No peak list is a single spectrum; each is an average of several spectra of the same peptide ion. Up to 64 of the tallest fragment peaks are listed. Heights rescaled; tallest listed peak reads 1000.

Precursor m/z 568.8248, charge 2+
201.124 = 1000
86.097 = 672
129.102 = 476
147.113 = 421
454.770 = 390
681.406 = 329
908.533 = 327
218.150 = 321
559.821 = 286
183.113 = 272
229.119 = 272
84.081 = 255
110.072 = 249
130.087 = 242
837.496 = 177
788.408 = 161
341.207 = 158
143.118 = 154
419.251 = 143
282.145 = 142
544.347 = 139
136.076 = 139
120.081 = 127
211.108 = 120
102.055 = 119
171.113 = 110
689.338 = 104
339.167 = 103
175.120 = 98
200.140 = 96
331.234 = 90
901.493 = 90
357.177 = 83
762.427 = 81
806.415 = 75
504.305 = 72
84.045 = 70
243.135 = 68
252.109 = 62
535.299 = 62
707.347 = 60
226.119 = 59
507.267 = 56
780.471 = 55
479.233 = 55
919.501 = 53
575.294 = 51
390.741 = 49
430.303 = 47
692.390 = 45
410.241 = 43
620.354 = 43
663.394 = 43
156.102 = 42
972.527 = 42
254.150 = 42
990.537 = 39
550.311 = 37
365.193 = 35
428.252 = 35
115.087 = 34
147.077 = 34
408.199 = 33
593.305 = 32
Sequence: EVAGVHNVLAK
Reliability: 99%
Bond coverage: 10 of 10 | From protein: Small ribosomal subunit protein uS5 (rpsE, P0A7W1) | Order not shown by the fragments: none
Annotated peaks: 84.045 imm. E-H2O | 84.081 imm. K-NH3 | 86.097 imm. L/I | 102.055 a1 | 110.072 imm. H | 129.102 y1-H2O | 130.087 y1-NH3 | 143.118 int VA-CO | 147.113 y1 | 171.113 int VA | 200.140 y2-H2O | 201.124 a2 | 211.108 b2-H2O | 218.150 y2 | 229.119 b2 | 252.109 int HN | 282.145 b3-H2O | 331.234 y3 | 339.167 b4-H2O | 341.207 y6^2+ | 357.177 b4 | 365.193 int AGVH | 390.741 y7^2+ | 408.199 int GVHN | 419.251 y8^2+ | 430.303 y4 | 454.770 y9^2+ | 504.305 y10^2+ | 544.347 y5 | 559.821 precursor-H2O^2+ | 575.294 b6-H2O | 593.305 b6 | 681.406 y6 | 689.338 b7-H2O | 707.347 b7 | 780.471 y7 | 788.408 b8-H2O | 806.415 b8 | 837.496 y8 | 901.493 b9-H2O | 908.533 y9 | 919.501 b9 | 972.527 b10-H2O | 990.537 b10

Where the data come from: Sample organism: Escherichia coli. Peptides were fragmented with HCD.